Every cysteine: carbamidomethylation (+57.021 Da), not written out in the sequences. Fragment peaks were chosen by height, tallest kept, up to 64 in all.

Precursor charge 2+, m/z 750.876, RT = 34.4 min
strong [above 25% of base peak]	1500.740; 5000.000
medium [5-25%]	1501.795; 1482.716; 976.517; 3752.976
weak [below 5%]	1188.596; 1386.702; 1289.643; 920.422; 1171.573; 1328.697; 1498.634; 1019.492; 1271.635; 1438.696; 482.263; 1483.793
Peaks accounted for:
y7: 976.517
y9: 1188.596
y10: 1289.643
y11: 1386.702
y9-NH3: 1171.573
y10-H2O: 1271.635
p: 1500.740
What it could be: {"NPTPDFCIQRPR": 0.90}
Calculated monoisotopic mass: 1499.7303 Da | Explained intensity: 64% | Cleavages seen: 4 of 11 | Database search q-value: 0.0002 | Measured neutral mass: 1499.737 Da | Order not fixed by the main ion series: P4-D5, F6-R12

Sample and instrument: Sample from Adineta vaga. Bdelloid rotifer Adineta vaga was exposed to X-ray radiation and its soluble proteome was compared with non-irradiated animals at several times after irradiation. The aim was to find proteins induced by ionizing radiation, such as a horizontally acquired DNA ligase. Conditions of this sample: material: whole animal soluble protein extract. The protease used was trypsin. Spectra were acquired on timsTOF Pro.